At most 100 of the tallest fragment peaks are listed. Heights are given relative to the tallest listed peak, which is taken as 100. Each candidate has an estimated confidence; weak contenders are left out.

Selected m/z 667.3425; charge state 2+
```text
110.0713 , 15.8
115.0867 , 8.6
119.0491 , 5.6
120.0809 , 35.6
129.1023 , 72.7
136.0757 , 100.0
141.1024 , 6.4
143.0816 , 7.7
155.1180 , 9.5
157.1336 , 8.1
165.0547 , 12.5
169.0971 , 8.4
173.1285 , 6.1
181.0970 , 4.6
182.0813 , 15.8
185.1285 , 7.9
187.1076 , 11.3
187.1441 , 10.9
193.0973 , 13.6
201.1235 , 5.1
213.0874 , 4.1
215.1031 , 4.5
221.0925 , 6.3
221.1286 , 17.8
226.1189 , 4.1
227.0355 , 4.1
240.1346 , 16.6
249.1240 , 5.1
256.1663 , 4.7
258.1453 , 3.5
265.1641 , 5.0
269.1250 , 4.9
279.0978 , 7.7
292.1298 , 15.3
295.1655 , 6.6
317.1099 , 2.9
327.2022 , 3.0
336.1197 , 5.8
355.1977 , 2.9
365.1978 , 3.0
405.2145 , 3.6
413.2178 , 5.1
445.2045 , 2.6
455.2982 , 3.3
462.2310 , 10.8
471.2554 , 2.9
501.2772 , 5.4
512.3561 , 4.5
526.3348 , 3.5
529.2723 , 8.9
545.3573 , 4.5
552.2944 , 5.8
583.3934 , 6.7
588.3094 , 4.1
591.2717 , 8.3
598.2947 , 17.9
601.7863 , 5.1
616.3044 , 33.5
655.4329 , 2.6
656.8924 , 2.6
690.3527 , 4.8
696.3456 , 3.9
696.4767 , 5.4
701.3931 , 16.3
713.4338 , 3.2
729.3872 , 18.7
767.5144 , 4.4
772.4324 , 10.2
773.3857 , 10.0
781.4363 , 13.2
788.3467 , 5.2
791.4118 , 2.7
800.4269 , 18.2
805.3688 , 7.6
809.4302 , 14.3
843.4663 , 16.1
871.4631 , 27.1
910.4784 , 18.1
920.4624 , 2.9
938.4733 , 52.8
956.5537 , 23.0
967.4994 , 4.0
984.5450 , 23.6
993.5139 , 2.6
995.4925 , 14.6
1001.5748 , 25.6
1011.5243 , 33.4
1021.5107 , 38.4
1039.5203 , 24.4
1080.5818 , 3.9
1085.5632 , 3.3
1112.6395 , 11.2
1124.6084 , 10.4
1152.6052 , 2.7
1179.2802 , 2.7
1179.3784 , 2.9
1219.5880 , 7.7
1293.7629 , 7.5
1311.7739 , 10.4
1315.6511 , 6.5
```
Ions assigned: 182.0813 is y1 | 295.1655 is y2 | 1085.5632 is y9 | 249.1240 is b2 | 552.2944 is b4 | 696.3456 is b6 | 809.4302 is b7 | 405.2145 is b7++ | 938.4733 is b8 | 1039.5203 is b9 | 1152.6052 is b10 | 920.4624 is b8-H2O | 1021.5107 is b9-H2O | 221.1286 is a2 | 781.4363 is a7 | 910.4784 is a8 | 1011.5243 is a9 | 1124.6084 is a10 | 240.1346 is int. GSL-H2O | 258.1453 is int. GSL | 120.0809 is immonium F | 136.0757 is immonium Y
Best hit: TFFRGSLETLY, 99%
PTMs: none
Calculated mass: 1332.6714 Da
Error: -0.7 ppm
Bonds covered: 7 of 10
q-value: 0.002
Protein: SLAM family member 8 (SLAMF8, Q9P0V8)
Protein's organism: Homo sapiens
Order not fixed by the main ion series: T1-F2, F3-R4, G5-S6

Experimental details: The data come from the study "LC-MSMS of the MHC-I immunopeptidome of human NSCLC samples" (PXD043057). Sample from Homo sapiens. The sample: material: lung tumor tissue; clinical group: non-small cell lung carcinoma; extract: MHC class I immunoprecipitation (W6/32), eluted peptides. Enzyme field: none; sample not digested. Instrument | orbitrap.